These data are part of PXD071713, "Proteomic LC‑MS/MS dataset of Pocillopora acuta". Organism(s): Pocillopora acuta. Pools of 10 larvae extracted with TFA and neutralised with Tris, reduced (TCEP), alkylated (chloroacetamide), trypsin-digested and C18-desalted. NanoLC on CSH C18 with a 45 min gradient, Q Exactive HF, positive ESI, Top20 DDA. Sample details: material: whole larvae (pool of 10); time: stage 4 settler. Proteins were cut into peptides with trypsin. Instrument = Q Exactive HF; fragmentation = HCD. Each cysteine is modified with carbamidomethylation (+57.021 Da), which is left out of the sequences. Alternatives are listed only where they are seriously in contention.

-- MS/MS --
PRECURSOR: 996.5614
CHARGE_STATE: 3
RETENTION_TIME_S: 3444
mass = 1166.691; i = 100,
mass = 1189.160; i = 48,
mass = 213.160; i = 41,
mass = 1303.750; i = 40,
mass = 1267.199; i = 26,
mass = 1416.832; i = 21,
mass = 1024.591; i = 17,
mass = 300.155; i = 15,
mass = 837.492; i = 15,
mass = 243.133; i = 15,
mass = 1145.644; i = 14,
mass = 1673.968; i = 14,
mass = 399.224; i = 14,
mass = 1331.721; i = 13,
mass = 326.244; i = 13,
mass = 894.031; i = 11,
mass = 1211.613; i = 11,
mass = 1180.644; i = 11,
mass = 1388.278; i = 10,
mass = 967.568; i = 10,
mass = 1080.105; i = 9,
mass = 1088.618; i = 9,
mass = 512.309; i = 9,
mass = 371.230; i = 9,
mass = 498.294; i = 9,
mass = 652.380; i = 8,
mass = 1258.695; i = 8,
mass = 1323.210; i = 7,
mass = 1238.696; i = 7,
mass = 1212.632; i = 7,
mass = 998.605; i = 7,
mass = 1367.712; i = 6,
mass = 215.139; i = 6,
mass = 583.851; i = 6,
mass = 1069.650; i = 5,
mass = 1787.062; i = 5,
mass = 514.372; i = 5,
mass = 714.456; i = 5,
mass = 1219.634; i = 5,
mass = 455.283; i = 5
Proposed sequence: IVLEGVSNQNFLGSIIHPAGNIAELLLR, 99%
Calculated mass: 2986.6604 Da | Share of listed intensity explained: 94% | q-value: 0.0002 | Measured neutral mass: 2986.662 Da
Labelled peaks: 213.160: b2; 215.139: int. LE-28; 243.133: int. LE; 300.155: int. LEG; 326.244: b3; 371.230: int. LGSI; 399.224: int. VLEG; 455.283: b4; 512.309: b5; 514.372: y4; 583.851: y11^2+; 652.380: y12^2+; 714.456: y6; 837.492: y16^2+; 894.031: y17^2+; 967.568: y18^2+; 998.605: y9; 1024.591: y19^2+; 1069.650: y10; 1080.105: y20-17^2+; 1088.618: y20^2+; 1145.644: y21^2+; 1166.691: y11; 1180.644: y22-17^2+; 1189.160: y22^2+; 1238.696: y23^2+; 1258.695: y24-17^2+; 1267.199: y24^2+; 1303.750: y12; 1323.210: y25-17^2+; 1331.721: y25^2+; 1388.278: y26^2+; 1416.832: y13; 1673.968: y16; 1787.062: y17